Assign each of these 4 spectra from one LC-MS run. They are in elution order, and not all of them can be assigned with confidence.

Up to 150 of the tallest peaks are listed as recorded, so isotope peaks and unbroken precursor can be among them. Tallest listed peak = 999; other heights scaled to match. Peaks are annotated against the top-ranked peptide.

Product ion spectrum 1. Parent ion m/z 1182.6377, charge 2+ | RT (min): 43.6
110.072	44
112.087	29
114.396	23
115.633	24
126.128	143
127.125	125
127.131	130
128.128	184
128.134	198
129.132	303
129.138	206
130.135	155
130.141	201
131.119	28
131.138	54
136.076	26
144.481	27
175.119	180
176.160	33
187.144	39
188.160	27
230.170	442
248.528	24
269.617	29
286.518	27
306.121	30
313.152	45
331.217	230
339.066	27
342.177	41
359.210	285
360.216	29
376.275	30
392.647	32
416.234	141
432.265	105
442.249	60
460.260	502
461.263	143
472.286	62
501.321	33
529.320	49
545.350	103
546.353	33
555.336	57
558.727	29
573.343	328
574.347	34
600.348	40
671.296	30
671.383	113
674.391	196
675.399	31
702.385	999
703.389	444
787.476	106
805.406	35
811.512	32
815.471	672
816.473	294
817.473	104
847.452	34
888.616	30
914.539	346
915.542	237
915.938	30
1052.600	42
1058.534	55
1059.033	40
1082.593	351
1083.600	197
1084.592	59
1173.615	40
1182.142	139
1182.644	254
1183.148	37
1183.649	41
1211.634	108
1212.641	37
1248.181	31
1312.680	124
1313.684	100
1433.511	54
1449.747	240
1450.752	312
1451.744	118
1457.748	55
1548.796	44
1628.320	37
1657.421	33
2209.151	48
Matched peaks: Imm-H (110.072) | Imm-R-NH3 (112.087) | tag reporter (126.128) | tag reporter (127.125) | tag reporter (127.131) | tag reporter (128.128) | tag reporter (128.134) | tag reporter (129.132) | tag reporter (129.138) | tag reporter (130.135) | tag reporter (130.141) | tag reporter (131.138) | y1 (175.119) | intact tag (230.170) | internal PTN (313.152) | a1 (331.217) | y3-NH3 (342.177) | b1 (359.210) | b1 M+1 (360.216) | a2 (432.265) | b2-H2O (442.249) | b2 (460.260) | b2 M+1 (461.263) | y4 (472.286) | a3 (545.350) | a3 M+1 (546.353) | b3-H2O (555.336) | b3 (573.343) | b3 M+1 (574.347) | y5 (600.348) | y6 (671.383) | a4 (674.391) | a4 M+1 (675.399) | b4 (702.385) | b4 M+1 (703.389) | a5 (787.476) | b5 (815.471) | b5 M+1 (816.473) | b5 M+2 (817.473) | b6 (914.539) | b6 M+1 (915.542) | y10 (1082.593) | y10 M+1 (1083.600) | parent-NH3 2+ (1173.615) | parent 2+ (1182.142) | parent 2+ M+1 (1182.644) | parent 2+ M+2 (1183.148) | parent 2+ M+3 (1183.649) | y11 (1211.634) | y11 M+1 (1212.641) | y12 (1312.680) | y12 M+1 (1313.684) | y13 (1449.747) | y13 M+1 (1450.752) | y13 M+2 (1451.744) | y14 (1548.796)
Top hit: [TMT6plex]-ETIELVHTEPTNVAQLPSR picked at isotope +1
Probability: 90%
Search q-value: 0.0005
Source protein: Twinfilin-2 (Twf2, Q9Z0P5)
Position in protein: 210-228
Measured neutral mass: 2363.261 Da (M+1 peak)

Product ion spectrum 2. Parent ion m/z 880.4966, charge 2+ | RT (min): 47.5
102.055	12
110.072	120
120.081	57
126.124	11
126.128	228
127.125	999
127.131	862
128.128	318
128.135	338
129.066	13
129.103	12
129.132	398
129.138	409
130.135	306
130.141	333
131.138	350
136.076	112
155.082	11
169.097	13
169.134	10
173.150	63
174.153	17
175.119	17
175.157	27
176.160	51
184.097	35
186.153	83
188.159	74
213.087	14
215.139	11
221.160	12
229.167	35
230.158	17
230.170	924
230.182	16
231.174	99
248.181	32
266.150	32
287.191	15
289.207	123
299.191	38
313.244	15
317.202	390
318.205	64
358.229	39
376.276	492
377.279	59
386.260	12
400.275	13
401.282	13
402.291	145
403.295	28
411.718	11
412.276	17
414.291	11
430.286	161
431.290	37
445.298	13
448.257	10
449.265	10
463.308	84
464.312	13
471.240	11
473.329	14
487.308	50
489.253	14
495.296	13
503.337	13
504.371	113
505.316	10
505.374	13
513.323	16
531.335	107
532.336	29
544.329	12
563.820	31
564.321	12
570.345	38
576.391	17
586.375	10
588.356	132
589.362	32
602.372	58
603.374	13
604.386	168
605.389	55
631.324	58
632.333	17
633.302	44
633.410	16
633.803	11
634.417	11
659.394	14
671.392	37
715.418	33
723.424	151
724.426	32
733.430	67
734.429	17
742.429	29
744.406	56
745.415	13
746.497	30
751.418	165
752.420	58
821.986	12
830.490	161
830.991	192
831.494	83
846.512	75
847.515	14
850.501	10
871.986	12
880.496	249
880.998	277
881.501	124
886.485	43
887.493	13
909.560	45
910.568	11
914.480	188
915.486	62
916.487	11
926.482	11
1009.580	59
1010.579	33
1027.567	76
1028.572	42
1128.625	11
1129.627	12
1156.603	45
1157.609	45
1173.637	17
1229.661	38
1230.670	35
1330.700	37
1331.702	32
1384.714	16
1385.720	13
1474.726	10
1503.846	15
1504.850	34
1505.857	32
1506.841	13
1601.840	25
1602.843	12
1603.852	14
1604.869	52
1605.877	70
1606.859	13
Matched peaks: Imm-E (102.055) | tag reporter (126.124) | tag reporter (126.128) | tag reporter (127.125) | tag reporter (127.131) | tag reporter (128.128) | tag reporter (128.135) | tag reporter (129.132) | tag reporter (129.138) | tag reporter (130.135) | tag reporter (130.141) | tag reporter (131.138) | Imm-Y (136.076) | internal IT (215.139) | intact tag (230.170) | intact tag M+1 (231.174) | a1 (289.207) | b1 (317.202) | b1 M+1 (318.205) | y1 (376.276) | y1 M+1 (377.279) | a2 (402.291) | a2 M+1 (403.295) | b2-H2O (412.276) | b2 (430.286) | b2 M+1 (431.290) | a3 (503.337) | b3-H2O (513.323) | b3 (531.335) | b3 M+1 (532.336) | b4-H2O (570.345) | y2-H2O (586.375) | b4 (588.356) | b4 M+1 (589.362) | y2 (604.386) | y2 M+1 (605.389) | y3-H2O (715.418) | a5 (723.424) | a5 M+1 (724.426) | y3 (733.430) | y3 M+1 (734.429) | b5 (751.418) | b5 M+1 (752.420) | y4 (846.512) | y4 M+1 (847.515) | parent-NH3 2+ (871.986) | parent 2+ (880.496) | parent 2+ M+1 (880.998) | parent 2+ M+2 (881.501) | a6 (886.485) | a6 M+1 (887.493) | b6 (914.480) | b6 M+1 (915.486) | b6 M+2 (916.487) | y5 (1009.580) | y5 M+1 (1010.579) | b7 (1027.567) | b7 M+1 (1028.572) | b8 (1156.603) | b8 M+1 (1157.609) | y7 (1229.661) | y7 M+1 (1230.670) | y8 (1330.700) | y8 M+1 (1331.702) | b9 (1384.714) | b9 M+1 (1385.720)
Top hit: [TMT6plex]-SITGYYLEK[Succinyl]K[TMT6plex]
Probability: 90%
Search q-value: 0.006
Source protein: Titin (Ttn, A2ASS6)
Position in protein: 20215-20224
Measured neutral mass: 1758.979 Da

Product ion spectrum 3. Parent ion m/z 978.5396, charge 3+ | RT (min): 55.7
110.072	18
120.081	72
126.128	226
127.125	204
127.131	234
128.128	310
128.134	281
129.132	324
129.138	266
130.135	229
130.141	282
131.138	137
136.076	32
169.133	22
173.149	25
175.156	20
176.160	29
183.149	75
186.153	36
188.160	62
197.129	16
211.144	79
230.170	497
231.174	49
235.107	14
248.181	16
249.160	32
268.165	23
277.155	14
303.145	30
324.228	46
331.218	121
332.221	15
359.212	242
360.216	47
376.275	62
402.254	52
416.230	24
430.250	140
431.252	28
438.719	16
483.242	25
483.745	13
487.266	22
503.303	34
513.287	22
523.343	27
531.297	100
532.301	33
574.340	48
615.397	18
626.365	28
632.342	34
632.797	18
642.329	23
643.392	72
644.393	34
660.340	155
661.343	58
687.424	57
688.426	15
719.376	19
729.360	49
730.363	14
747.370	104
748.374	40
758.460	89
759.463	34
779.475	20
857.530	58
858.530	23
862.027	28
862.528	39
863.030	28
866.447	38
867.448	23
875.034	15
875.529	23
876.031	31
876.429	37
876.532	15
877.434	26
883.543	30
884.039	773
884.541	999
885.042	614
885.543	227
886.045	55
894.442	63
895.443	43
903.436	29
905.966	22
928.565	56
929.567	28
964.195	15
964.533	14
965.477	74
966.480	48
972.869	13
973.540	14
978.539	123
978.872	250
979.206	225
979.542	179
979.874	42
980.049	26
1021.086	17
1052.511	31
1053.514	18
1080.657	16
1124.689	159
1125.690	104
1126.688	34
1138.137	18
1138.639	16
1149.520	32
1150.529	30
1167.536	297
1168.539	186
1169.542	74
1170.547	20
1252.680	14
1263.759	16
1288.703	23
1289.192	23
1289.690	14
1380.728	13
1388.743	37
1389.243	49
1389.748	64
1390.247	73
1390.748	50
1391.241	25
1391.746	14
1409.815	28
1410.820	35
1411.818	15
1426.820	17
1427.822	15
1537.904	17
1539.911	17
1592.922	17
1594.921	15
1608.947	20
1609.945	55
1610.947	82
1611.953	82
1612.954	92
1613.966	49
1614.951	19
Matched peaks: Imm-F (120.081) | tag reporter (126.128) | tag reporter (127.125) | tag reporter (127.131) | tag reporter (128.128) | tag reporter (128.134) | tag reporter (129.132) | tag reporter (129.138) | tag reporter (130.135) | tag reporter (130.141) | tag reporter (131.138) | Imm-Y (136.076) | internal PV-CO (169.133) | internal PI-CO (183.149) | internal PV (197.129) | internal PI (211.144) | intact tag (230.170) | intact tag M+1 (231.174) | internal SF (235.107) | internal LY-CO (249.160) | internal PVA (268.165) | internal LY (277.155) | internal PIL (324.228) | a1 (331.218) | a1 M+1 (332.221) | b1 (359.212) | b1 M+1 (360.216) | y1 (376.275) | a2 (402.254) | b2 (430.250) | b2 M+1 (431.252) | a3 (503.303) | b3-H2O (513.287) | b3 (531.297) | b3 M+1 (532.301) | y3 (574.340) | a4 (632.342) | b4-H2O (642.329) | internal PILYR (643.392) | internal PILYR M+1 (644.393) | b4 (660.340) | b4 M+1 (661.343) | y4 (687.424) | y4 M+1 (688.426) | a5 (719.376) | b5-H2O (729.360) | b5-H2O M+1 (730.363) | b5 (747.370) | b5 M+1 (748.374) | y5 (758.460) | y5 M+1 (759.463) | y6 (857.530) | y6 M+1 (858.530) | a6 (866.447) | a6 M+1 (867.448) | y14-H2O 2+ (875.034) | y14-NH3 2+ (875.529) | y14-NH3 2+ M+1 (876.031) | b6-H2O (876.429) | y14-NH3 2+ M+2 (876.532) | b6-H2O M+1 (877.434) | y14 2+ (884.039) | y14 2+ M+1 (884.541) | y14 2+ M+2 (885.042) | y14 2+ M+3 (885.543) | b6 (894.442) | b6 M+1 (895.443) | y7 (928.565) | y7 M+1 (929.567) | b7 (965.477) | b7 M+1 (966.480) | parent-NH3 3+ (972.869) | parent 3+ (978.539) | parent 3+ M+1 (978.872) | parent 3+ M+2 (979.206) | parent 3+ M+3 (979.542) | b8 (1052.511) | b8 M+1 (1053.514) | y9 (1124.689) | y9 M+1 (1125.690) | y9 M+2 (1126.688) | b9-H2O (1149.520) | b9-H2O M+1 (1150.529) | b9 (1167.536) | b9 M+1 (1168.539) | b9 M+2 (1169.542) | b9 M+3 (1170.547) | y21 2+ (1252.680) | y10-NH3 (1263.759) | y11-NH3 (1426.820) | y11-NH3 M+1 (1427.822) | y12-NH3 (1539.911)
Top hit: [TMT6plex]-EATESFASDPILYRPVAVALD[Dehydrated]TK[TMT6plex]
Probability: 80%
Also possible: [TMT6plex]-EATESFASDPILYRPVAVALDT[Dehydrated]K[TMT6plex] (confidence 10%)
Source protein: Pyruvate kinase PKM (Pkm, P52480)
Position in protein: 93-115
Measured neutral mass: 2932.597 Da

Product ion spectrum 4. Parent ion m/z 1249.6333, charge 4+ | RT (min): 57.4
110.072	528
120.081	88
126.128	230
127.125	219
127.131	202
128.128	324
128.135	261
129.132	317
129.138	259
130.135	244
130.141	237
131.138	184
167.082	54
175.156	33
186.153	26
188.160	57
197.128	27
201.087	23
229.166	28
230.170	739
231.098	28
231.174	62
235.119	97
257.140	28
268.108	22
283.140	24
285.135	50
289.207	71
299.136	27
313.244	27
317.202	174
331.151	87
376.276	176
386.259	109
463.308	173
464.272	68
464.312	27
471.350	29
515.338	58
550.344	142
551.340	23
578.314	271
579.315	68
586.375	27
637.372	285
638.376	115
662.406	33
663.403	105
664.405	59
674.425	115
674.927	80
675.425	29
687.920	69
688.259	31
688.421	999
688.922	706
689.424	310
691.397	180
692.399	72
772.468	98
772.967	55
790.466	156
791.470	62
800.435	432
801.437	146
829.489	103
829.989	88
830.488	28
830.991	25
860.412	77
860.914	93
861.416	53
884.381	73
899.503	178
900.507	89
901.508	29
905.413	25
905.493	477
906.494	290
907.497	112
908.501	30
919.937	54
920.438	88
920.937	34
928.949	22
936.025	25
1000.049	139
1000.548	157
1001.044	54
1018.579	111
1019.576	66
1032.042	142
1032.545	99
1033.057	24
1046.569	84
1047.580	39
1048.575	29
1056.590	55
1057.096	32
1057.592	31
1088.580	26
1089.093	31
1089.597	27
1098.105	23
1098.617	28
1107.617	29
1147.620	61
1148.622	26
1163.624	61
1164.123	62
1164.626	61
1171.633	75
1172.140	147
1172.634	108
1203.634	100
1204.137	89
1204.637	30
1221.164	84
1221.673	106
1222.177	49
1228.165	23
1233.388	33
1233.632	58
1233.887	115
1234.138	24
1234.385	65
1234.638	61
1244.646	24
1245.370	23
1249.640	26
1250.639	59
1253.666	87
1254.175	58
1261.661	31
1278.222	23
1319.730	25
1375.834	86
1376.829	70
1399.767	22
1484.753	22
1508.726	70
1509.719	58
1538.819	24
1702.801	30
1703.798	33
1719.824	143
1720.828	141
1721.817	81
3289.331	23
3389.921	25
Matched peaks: Imm-H (110.072) | Imm-F (120.081) | tag reporter (126.128) | tag reporter (127.125) | tag reporter (127.131) | tag reporter (128.128) | tag reporter (128.135) | tag reporter (129.132) | tag reporter (129.138) | tag reporter (130.135) | tag reporter (130.141) | tag reporter (131.138) | internal AE (201.087) | intact tag (230.170) | internal TE (231.098) | intact tag M+1 (231.174) | internal HP (235.119) | internal FH-CO (257.140) | internal PAN (283.140) | internal FH (285.135) | a1 (289.207) | internal PNS (299.136) | b1 (317.202) | y1 (376.276) | y2 (463.308) | b2 (464.272) | y2 M+1 (464.312) | internal IK[TMT6plex] (471.350) | y3 (550.344) | b3 (578.314) | b3 M+1 (579.315) | internal DIK[TMT6plex] (586.375) | y4 (637.372) | y4 M+1 (638.376) | a4 (663.403) | a4 M+1 (664.405) | internal PANM[Oxidation]EE (688.259) | b8 2+ (688.421) | b8 2+ M+1 (688.922) | b8 2+ M+2 (689.424) | b4 (691.397) | b4 M+1 (692.399) | b10 2+ (772.468) | b10 2+ M+1 (772.967) | b5 (790.466) | b5 M+1 (791.470) | y5 (800.435) | y5 M+1 (801.437) | b11 2+ (829.489) | b11 2+ M+1 (829.989) | b11 2+ M+2 (830.488) | b11 2+ M+3 (830.991) | y13 2+ (860.412) | y13 2+ M+1 (860.914) | y13 2+ M+2 (861.416) | y6 (899.503) | y6 M+1 (900.507) | y6 M+2 (901.508) | b6 (905.493) | b6 M+1 (906.494) | b6 M+2 (907.497) | b6 M+3 (908.501) | y14-H2O 2+ (919.937) | y14-NH3 2+ (920.438) | y14-NH3 2+ M+1 (920.937) | y14 2+ (928.949) | b7 (1018.579) | b7 M+1 (1019.576) | b14 2+ (1032.042) | b14 2+ M+1 (1032.545) | y7 (1046.569) | y7 M+1 (1047.580) | y7 M+2 (1048.575) | y8 (1147.620) | y8 M+1 (1148.622) | b17 2+ (1203.634) | b17 2+ M+1 (1204.137) | b17 2+ M+2 (1204.637) | y9 (1261.661) | b8 (1375.834) | b8 M+1 (1376.829) | y11 (1508.726) | y11 M+1 (1509.719) | y13-NH3 (1702.801) | y13-NH3 M+1 (1703.798) | y13 (1719.824) | y13 M+1 (1720.828) | y13 M+2 (1721.817)
Top hit: [TMT6plex]-SFNIVDIK[TMT6plex]PANM[Oxidation]EELTEVITAAEFHPNSC[Carbamidomethyl]NTFVYSSSK[TMT6plex] picked at isotope +2
Probability: 90%
Also possible: [TMT6plex]-SFNIVDIK[TMT6plex]PANM[Oxidation]EELTEVITAAEFHPN[Deamidated]SC[Carbamidomethyl]NTFVYSSSK[TMT6plex] picked at isotope +1 (confidence 5%)
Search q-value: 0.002
Source protein: Serine/threonine-protein phosphatase 2A 55 kDa regulatory subunit B alpha isoform (Ppp2r2a, Q6P1F6)
Position in protein: 211-248
Measured neutral mass: 4994.504 Da (M+2 peak)

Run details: Sample organism: Mus musculus. Sample details: strain: C57BL/6 background; material: tibialis anterior muscle; health: mixed: healthy and Duchenne muscular dystrophy models; multiplexed genotypes: wild type, mdx, mdx52 (3 mice each); fraction: IEF fraction 58. Protein digestion was performed with trypsin. The instrument was Q Exactive, and the fragmentation method was HCD.